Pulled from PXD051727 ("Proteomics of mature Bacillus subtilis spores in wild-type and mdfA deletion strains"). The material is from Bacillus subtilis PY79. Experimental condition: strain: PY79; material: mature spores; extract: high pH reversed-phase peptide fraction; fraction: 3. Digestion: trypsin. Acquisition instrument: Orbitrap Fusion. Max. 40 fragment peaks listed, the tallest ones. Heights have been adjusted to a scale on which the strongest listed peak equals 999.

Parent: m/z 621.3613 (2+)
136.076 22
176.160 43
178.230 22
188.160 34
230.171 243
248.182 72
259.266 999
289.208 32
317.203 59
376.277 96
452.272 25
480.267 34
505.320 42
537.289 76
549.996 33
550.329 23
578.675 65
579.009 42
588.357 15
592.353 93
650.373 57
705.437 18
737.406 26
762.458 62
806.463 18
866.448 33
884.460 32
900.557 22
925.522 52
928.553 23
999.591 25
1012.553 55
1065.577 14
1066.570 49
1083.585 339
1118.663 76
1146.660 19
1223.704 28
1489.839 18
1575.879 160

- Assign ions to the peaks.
  136.076 (Imm-Y), 230.171 (whole tag), 289.208 (a1), 317.203 (b1), 376.277 (y1), 452.272 (a2), 480.267 (b2), 505.320 (y2), 537.289 (b3), 592.353 (y3), 650.373 (b4), 705.437 (y4), 737.406 (b5), 762.458 (y5), 866.448 (b6), 925.522 (y6)

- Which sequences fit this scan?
  (tmt)-SYGISEK(tmt)
P(correct): 0.99
Other possibilities: nothing close

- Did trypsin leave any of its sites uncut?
  Missed cleavages: none.